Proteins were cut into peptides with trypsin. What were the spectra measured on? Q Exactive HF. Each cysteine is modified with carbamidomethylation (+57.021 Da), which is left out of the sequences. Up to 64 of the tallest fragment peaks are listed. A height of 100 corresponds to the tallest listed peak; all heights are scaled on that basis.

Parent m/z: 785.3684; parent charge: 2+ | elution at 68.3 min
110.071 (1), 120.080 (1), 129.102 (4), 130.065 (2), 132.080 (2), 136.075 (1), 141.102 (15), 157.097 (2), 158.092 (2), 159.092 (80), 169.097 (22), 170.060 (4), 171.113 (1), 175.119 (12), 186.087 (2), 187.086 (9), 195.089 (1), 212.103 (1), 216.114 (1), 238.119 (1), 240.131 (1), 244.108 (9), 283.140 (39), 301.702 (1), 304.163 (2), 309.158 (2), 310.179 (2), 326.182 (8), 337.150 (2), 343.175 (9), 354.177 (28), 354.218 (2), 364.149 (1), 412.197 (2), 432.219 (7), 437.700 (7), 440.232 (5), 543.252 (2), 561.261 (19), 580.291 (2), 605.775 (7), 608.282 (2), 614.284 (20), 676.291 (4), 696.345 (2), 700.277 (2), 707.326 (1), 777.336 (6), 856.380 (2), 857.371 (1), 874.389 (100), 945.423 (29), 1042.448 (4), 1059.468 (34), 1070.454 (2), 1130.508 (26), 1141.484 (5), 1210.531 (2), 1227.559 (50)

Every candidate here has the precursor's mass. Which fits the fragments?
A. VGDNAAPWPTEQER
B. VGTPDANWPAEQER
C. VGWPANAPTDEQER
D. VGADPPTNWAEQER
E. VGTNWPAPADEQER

Answer: C
Matched ions (b and y): 6 for A, 7 for B, 18 for C, 9 for D and 7 for E.

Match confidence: 99%
Marked peaks:
175.119: y1
304.163: y2
432.219: y3
561.261: y4
676.291: y5
777.336: y6
874.389: y7
437.700: y7^2
945.423: y8
1059.468: y9
1130.508: y10
1227.559: y11
614.284: y11^2
707.326: y12^2
157.097: b2
343.175: b3
440.232: b4
696.345: b7
158.092: y1-NH3
543.252: y4-H2O
856.380: y7-H2O
857.371: y7-NH3
1042.448: y9-NH3
1210.531: y11-NH3
605.775: y11-NH3^2
608.282: b6-NH3
129.102: a2
141.102: int(PA-CO)
169.097: int(PA)
186.087: int(AN)
216.114: int(GW-CO)
244.108: int(GW)
283.140: int(PAN)
354.177: int(PANA)
412.197: int(GWPA)
700.277: int(PTDEQE)
159.092: imm(W)